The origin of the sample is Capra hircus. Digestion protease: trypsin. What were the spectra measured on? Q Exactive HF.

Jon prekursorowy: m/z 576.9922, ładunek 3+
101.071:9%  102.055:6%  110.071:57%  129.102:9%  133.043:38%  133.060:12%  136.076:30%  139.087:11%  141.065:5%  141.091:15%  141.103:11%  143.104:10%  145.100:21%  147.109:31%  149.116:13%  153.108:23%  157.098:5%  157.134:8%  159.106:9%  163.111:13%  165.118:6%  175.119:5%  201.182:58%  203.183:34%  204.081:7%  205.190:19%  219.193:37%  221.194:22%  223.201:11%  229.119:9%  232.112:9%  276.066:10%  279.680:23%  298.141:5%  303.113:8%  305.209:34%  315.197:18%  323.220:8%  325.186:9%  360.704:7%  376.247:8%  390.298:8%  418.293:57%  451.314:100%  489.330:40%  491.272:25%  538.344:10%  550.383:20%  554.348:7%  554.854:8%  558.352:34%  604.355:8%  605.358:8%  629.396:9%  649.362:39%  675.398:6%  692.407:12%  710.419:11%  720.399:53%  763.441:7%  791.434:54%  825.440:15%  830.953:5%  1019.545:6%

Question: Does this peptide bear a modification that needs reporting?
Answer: Yes, the peptide has an iTRAQ 8-plex tag on the N-terminus, carbamidomethylation on C3, carbamidomethylation on C8 and an iTRAQ 8-plex tag on K10.

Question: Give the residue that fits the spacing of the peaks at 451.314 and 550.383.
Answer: The gap amounts to 99.069; the matching residue is valine (V) at residue mass 99.068.

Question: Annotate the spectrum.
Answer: 451.31: y1 +K[+304.2054], 550.38: y2 +V, 710.42: y3 +C[+57.0215], 825.44: y4 +D, 418.29: b1 +[+304.2054]-I, 489.33: b2 +A, 649.36: b3 +C[+57.0215], 720.40: b4 +A, 791.43: b5 +A, 1019.55: b7 +ID, 692.41: y3-H2O, 390.30: a1, 763.44: a5, 133.04: imm. C(cam), 305.21: tag ion

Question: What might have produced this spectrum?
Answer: {"[+304.2054]-IAC[+57.0215]AAIDC[+57.0215]VK[+304.2054]": 0.99}